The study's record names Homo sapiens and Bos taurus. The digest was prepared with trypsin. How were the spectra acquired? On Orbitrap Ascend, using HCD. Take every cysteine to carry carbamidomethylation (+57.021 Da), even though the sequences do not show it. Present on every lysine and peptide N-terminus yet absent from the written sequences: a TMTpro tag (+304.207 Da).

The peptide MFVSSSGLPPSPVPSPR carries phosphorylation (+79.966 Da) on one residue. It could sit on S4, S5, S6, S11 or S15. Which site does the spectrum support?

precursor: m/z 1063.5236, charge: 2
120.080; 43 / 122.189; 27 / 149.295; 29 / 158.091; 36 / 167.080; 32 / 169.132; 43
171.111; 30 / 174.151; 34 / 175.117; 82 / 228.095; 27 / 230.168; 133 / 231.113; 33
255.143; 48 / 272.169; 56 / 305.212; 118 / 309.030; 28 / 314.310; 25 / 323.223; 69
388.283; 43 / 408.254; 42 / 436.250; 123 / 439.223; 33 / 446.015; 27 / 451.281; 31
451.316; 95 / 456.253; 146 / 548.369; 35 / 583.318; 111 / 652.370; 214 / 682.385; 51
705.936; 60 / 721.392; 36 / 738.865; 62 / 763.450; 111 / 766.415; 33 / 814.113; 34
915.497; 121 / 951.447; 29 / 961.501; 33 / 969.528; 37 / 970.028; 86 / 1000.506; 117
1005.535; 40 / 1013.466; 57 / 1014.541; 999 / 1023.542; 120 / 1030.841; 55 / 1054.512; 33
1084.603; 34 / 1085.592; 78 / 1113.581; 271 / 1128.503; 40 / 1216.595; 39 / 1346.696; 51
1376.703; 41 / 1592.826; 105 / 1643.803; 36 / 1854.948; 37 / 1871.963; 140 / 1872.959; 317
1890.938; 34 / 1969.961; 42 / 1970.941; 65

The site is S11, that is, MFVSSSGLPPS[+79.9663]PVPSPR. It is S11, and not S15, that fits y4 at 456.253 and y6 at 652.370. Looking at b7 at 1000.506, y9 at 1013.466 and b8 at 1113.581, the match is with S11, not with S6. The site that agrees with b7 at 1000.506, y9 at 1013.466 and b8 at 1113.581 is S11 and not S5.

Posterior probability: 99%
Peak labels:
1014.54: precursor-H3PO4++
1113.58: b8
652.37: y6
456.25: y4
436.25: b1
915.50: y9-H3PO4
305.21: tag ion
1000.51: b7
583.32: b2
1592.83: y16-H3PO4
175.12: y1
1085.59: y11-H3PO4
1013.47: y9
272.17: y2
1346.70: y14-H3PO4
682.39: b3
255.14: y2-NH3
120.08: imm. F
408.25: a1
1376.70: b11-H3PO4
158.09: y1-NH3
721.39: y7-H3PO4
439.22: y4-NH3
171.11: internal GL